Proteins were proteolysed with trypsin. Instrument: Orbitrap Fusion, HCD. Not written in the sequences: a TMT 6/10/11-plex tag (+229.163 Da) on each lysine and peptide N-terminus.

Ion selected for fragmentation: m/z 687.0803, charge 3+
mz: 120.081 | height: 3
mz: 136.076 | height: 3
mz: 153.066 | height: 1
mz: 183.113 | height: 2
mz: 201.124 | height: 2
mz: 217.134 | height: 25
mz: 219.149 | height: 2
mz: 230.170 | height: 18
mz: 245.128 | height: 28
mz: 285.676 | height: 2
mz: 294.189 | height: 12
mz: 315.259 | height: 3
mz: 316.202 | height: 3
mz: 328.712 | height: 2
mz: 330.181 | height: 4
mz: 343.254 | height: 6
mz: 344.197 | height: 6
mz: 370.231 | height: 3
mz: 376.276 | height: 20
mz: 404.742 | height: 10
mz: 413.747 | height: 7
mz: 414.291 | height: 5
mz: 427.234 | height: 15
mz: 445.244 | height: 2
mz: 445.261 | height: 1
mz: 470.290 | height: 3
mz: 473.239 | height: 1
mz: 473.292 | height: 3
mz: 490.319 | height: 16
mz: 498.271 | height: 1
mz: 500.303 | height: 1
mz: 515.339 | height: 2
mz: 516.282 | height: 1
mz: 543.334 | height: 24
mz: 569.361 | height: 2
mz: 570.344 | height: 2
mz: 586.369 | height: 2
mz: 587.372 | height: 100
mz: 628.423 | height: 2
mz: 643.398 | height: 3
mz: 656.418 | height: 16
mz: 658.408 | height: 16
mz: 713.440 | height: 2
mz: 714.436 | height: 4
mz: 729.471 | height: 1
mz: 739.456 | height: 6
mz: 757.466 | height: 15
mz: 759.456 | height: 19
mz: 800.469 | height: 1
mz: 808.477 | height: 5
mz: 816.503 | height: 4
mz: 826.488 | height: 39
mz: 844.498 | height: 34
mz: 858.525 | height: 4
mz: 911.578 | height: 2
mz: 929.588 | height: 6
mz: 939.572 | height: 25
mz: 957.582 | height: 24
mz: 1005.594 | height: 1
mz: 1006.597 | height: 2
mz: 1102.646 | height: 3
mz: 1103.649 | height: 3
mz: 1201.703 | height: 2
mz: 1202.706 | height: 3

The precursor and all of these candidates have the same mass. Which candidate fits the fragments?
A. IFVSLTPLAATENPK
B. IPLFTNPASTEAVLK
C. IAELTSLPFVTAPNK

Answer C: IAELTSLPFVTAPNK. b and y ions with a match: 5 for A, 2 for B and 17 for C.

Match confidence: high, 99%
Matched peaks:
| m/z | ion |
|---|---|
| 120.081 | imm(F) |
| 183.113 | SL-H2O internal |
| 201.124 | SL internal |
| 217.134 | PF-CO internal |
| 230.170 | whole tag |
| 245.128 | PF internal |
| 285.676 | y3-NH3^2+ |
| 294.189 | y3^2+ |
| 315.259 | a1 |
| 343.254 | b1 |
| 344.197 | PFV internal |
| 376.276 | y1 |
| 414.291 | b2 |
| 445.244 | SLPF internal |
| 473.292 | y2-NH3 |
| 490.319 | y2 |
| 515.339 | a3 |
| 516.282 | PFVTA internal |
| 543.334 | b3 |
| 569.361 | y3-H2O |
| 570.344 | y3-NH3 |
| 587.372 | y3 |
| 628.423 | a4 |
| 656.418 | b4 |
| 658.408 | y4 |
| 729.471 | a5 |
| 739.456 | b5-H2O |
| 757.466 | b5 |
| 759.456 | y5 |
| 816.503 | a6 |
| 826.488 | b6-H2O |
| 844.498 | b6 |
| 858.525 | y6 |
| 929.588 | a7 |
| 939.572 | b7-H2O |
| 957.582 | b7 |
| 1005.594 | y7 |
| 1006.597 | y7 isotope |
| 1102.646 | y8 |
| 1103.649 | y8 isotope |
| 1201.703 | b9 |
| 1202.706 | b9 isotope |